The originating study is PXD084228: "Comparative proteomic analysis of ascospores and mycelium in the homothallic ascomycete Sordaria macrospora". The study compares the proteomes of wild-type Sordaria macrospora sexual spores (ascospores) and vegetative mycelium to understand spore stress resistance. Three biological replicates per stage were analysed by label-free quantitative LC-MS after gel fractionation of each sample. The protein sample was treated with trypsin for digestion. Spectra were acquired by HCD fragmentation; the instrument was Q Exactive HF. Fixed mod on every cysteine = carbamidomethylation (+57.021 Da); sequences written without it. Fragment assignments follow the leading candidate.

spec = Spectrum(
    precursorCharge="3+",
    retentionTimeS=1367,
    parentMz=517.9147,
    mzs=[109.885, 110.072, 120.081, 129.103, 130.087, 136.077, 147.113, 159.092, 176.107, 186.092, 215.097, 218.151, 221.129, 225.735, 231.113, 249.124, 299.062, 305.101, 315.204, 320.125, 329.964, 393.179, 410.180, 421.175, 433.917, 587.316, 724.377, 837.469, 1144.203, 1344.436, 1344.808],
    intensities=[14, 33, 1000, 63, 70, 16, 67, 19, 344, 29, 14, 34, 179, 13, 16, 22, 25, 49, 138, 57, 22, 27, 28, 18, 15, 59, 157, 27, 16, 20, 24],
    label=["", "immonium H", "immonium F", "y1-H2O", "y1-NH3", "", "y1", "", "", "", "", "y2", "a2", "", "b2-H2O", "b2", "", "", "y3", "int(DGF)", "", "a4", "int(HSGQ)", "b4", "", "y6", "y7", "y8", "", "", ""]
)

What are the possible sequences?
FTDGFM(+15.99)IHSGQPAK
Certainty: 0.99

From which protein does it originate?
40S ribosomal protein S3 (SMACR_01921, A0A8S8ZF38), residues 155 to 168.

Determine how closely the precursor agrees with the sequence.
Theoretical m/z = 517.9135, thus error = +2.3 ppm.

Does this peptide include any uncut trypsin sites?
Zero.

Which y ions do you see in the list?
y1, y2, y3, y6, y7 and y8.